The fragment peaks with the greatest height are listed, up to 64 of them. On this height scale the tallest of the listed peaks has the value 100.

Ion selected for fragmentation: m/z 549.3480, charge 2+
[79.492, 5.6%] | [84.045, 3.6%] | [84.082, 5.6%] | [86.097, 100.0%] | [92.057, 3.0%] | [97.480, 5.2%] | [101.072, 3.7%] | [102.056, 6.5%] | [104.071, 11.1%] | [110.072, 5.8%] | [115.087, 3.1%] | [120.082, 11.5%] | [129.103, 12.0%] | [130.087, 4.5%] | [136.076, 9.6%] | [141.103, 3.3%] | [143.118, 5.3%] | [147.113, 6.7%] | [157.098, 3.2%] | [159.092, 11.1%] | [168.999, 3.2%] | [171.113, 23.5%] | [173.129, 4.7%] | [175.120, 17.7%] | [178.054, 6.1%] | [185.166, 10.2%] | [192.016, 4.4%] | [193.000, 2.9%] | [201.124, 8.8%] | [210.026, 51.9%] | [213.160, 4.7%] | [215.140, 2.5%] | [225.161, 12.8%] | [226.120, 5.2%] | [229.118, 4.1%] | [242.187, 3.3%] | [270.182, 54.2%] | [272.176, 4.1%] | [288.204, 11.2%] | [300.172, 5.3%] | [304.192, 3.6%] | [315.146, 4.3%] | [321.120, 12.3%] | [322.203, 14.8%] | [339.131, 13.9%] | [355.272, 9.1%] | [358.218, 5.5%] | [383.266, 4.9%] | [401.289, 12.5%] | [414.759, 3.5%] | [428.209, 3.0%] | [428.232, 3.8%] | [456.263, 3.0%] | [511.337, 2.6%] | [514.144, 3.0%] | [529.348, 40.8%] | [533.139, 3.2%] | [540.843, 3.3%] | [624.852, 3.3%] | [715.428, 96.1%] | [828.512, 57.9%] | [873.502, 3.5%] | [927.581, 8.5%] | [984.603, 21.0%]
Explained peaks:
| m/z | ion |
|---|---|
| 175.12 | y1 +R |
| 288.20 | y2 +I |
| 401.29 | y3 +I |
| 529.35 | y4 +Q |
| 715.43 | y5 +W |
| 358.22 | y5^2 |
| 828.51 | y6 +L |
| 414.76 | y6^2 |
| 927.58 | y7 +V |
| 984.60 | y8 +G |
| 171.11 | b2 +LG |
| 270.18 | b3 +V |
| 383.27 | b4 +L |
| 511.34 | y4-H2O |
| 143.12 | a2 |
| 242.19 | a3 |
| 355.27 | a4 |
| 129.10 | internal-GV-CO |
| 157.10 | internal-GV |
| 185.17 | internal-VL-CO |
| 213.16 | internal-VL |
| 272.18 | internal-LW-CO |
| 300.17 | internal-LW |
| 315.15 | internal-WQ |
| 428.23 | internal-LWQ |
| 456.26 | internal-GVLW |
| 84.05 | imm Q-NH3 |
| 86.10 | imm L/I |
| 101.07 | imm Q |
| 159.09 | imm W |
Best hit: LGVLWQIIR, firm
Modifications: none | Formula: C53H88N14O11 | Calculated mass: 1096.6757 Da | Explained intensity: 68% | Bonds covered: 8 of 8 | Order not shown by the fragments: none

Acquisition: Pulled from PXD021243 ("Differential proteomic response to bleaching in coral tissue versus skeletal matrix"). Sample conditions: organism: Montipora capitata; material: skeletal matrix; treatment: non-bleached. Cleavage enzyme: trypsin. Run on Q Exactive, fragmented with HCD.